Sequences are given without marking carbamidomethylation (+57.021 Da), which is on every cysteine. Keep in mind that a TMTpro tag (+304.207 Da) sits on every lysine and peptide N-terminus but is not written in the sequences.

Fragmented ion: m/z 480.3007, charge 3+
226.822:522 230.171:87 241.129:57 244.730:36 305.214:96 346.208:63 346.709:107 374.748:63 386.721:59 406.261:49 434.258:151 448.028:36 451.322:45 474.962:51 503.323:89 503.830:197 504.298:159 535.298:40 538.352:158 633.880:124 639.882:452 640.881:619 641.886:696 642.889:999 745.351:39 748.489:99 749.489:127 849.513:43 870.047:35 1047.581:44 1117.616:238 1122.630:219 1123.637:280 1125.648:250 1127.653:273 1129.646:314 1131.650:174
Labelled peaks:
- 451.322: y1 +K
- 538.352: y2 +S
- 748.489: y4 +PL
- 374.748: y4 2+
- 503.323: y6 2+ +TR
- 434.258: b1 +E
- 346.208: b3 2+ +TR
- 406.261: a1
- 305.214: cleaved tag
Proposed sequence: ETRPLSK, probable, 90%
Modified residues: only the fixed ones; Error: +0.1 ppm; Explained intensity: 11%; Bonds covered: 4 of 6; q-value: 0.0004; Protein's organism: Bdellovibrio bacteriovorus; Neutral mass: 1437.880 Da

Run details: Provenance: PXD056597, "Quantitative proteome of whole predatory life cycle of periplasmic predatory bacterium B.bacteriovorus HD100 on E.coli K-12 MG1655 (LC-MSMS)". The sample material stems from Bdellovibrio bacteriovorus HD100. Sample details: strain: HD100 and K-12 MG1655; material: cell pellet; genotype: wild type; medium: Ca/HEPES buffer. Proteins were proteolysed with trypsin. Acquisition was done on Orbitrap Fusion Lumos.